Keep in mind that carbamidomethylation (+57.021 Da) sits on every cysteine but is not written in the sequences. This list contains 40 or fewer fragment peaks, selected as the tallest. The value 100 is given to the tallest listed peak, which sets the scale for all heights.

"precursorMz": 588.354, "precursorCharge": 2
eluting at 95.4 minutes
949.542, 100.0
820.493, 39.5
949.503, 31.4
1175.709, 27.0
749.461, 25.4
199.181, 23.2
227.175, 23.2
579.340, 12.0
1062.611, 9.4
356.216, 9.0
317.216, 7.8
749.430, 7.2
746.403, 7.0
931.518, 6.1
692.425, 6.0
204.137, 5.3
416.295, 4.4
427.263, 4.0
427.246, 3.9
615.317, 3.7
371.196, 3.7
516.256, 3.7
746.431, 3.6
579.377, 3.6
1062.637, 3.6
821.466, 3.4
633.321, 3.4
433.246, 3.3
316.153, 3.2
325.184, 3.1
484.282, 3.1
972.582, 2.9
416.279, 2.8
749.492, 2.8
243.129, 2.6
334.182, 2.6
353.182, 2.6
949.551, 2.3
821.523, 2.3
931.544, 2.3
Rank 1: LLEAGIYVIGK (confidence 99%)
Calculated monoisotopic mass: 1174.6962 Da; Intensity explained: 74%; Bond coverage: 9 of 10; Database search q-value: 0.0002; Protein's organism: Fasciola hepatica; Order not fixed by the main ion series: G10-K11
Fragment ions: a2 = 199.181; y2 = 204.137; b2 = 227.175; y3 = 317.216; b3 = 356.216; y4 = 416.279; b4 = 427.263; int. GIYV = 433.246; b5 = 484.282; y5 = 579.340; y6 = 692.425; y7 = 749.461; y8 = 820.493; y9-H2O = 931.518; y9 = 949.542; b9 = 972.582; y10 = 1062.611; parent = 1175.709

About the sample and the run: In terms of species, the sample is from Fasciola hepatica. The study characterises the protein cargo of extracellular vesicles released in vitro by adult Fasciola hepatica and isolated by a gravity flow dialysis method, comparing it with vesicles from differential centrifugation, and tests their immunomodulatory effects on murine dendritic cells. The deposited data are a shotgun proteomics identification of the gravity-flow vesicles. The sample: material: extracellular vesicles from excretory-secretory products; time: adult stage, 5 h culture; extract: gravity flow dialysis isolation. enzyme=trypsin.